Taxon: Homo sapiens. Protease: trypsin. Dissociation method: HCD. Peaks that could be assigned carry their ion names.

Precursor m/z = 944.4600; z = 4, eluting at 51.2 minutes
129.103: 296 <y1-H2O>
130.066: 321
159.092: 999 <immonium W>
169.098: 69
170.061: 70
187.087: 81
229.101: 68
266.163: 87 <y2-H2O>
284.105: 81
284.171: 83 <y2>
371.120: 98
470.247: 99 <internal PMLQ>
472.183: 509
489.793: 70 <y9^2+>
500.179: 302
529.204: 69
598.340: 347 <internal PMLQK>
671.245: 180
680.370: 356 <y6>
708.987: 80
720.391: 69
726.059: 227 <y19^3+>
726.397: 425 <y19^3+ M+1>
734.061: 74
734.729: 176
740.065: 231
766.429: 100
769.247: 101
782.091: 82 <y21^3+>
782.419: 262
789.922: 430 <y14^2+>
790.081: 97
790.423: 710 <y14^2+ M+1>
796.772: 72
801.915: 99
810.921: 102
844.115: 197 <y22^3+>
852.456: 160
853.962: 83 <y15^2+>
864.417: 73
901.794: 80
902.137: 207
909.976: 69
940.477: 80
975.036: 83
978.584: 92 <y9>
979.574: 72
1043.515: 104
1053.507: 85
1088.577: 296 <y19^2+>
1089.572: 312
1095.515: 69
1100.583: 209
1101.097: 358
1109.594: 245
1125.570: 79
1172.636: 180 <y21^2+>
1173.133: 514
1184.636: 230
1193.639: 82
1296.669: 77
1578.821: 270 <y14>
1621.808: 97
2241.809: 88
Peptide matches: {"(+42.01)-QSDWNGDLDGDWPAPMLQKPPYQDGLKPEGIHK": "90%"}
Modifications: acetylation on the N-terminus | Calculated mass: 3773.7784 Da | Error: +8.6 ppm | Matched intensity: 44% | Stretches of unproven order: Q1-D11, P13-A14, P15-Q18, P20-D24, G25-K27, P28-I31, H32-K33